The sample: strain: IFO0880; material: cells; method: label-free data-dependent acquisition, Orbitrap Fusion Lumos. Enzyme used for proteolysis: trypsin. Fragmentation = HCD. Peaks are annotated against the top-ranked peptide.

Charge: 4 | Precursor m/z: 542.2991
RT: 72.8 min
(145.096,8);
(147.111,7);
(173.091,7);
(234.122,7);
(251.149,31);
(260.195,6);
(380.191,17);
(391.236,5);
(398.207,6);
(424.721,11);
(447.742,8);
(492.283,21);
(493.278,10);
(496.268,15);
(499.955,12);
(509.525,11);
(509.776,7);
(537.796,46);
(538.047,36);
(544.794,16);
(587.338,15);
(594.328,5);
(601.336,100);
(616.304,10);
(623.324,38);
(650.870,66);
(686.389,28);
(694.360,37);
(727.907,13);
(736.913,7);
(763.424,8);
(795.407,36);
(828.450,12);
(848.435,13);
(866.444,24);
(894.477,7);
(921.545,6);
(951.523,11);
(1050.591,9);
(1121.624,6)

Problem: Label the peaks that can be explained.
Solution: 147.111 [y(1) +K]; 260.195 [y(2) +L]; 391.236 [y(3) +M]; 492.283 [y(4) +T]; 623.324 [y(5) +M]; 694.360 [y(6) +A]; 795.407 [y(7) +T]; 398.207 [y(7)^2]; 866.444 [y(8) +A]; 251.149 [b(2) +LH]; 380.191 [b(3) +E]; 493.278 [b(4) +L]; 894.477 [b(8)]; 447.742 [b(8)^2]; 496.268 [b(9)^2 +P]; 544.794 [b(10)^2 +P]; 601.336 [b(11)^2 +L]; 650.870 [b(12)^2 +V]; 686.389 [b(13)^2 +A]; 736.913 [b(14)^2 +T]; 848.435 [y(8)-H2O]; 424.721 [y(8)-H2O^2]; 828.450 [y(16)-H2O^2]; 727.907 [b(14)-H2O^2]; 763.424 [b(15)-H2O^2]; 537.796 [parent-H2O^4]; 538.047 [parent-NH3^4]; 145.096 [internal-AT-CO]; 173.091 [internal-AT]

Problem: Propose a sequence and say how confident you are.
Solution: LHELSTGRPPLVATAMTMLK
Confidence: 0.99
Close rivals: none found

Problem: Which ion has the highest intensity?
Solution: Ion: b(11)^2. m/z: 601.336. Corresponds to the first 11 residues (LHELSTGRPPL), charge 2+.

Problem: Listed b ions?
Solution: b2, b3, b4, b8, b9, b10, b11, b12, b13 and b14.

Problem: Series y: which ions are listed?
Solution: y1, y2, y3, y4, y5, y6, y7 and y8.